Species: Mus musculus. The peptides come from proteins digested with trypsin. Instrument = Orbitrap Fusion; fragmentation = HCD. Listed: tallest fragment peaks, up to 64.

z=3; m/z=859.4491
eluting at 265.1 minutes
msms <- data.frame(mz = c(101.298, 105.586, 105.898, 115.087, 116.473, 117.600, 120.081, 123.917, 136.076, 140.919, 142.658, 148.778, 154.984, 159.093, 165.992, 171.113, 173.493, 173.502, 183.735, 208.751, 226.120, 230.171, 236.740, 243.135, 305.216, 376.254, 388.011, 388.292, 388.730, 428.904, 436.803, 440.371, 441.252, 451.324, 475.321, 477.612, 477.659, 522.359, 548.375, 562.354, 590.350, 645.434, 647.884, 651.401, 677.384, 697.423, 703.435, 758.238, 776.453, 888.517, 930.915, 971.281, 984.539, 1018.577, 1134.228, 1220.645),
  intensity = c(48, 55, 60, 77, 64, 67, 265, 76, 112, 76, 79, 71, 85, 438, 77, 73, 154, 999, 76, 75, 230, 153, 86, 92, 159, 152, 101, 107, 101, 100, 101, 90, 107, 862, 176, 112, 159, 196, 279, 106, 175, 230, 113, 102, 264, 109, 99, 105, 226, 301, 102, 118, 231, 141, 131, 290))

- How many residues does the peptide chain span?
  A total of 18 residues.

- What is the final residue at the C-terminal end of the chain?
  Lysine [K].

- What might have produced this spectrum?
  (tmtpro)-AVSDVLESDPQFGFEEAK(tmtpro)
Confidence: 0.99
Not ruled out: none

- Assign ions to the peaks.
  y1+ (451.324); b9+ (1220.645); imm(F) (120.081); b4+ (677.384); y6+ (984.539); b5+ (776.453); y2+ (522.359); b2+ (475.321); tag ion (305.216); b1+ (376.254); b7+ (1018.577); b3+ (562.354); y3+ (651.401)

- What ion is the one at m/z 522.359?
  The ion at m/z 522.359 is y2+, corresponding to the last 2 residues (AK), charge 1+.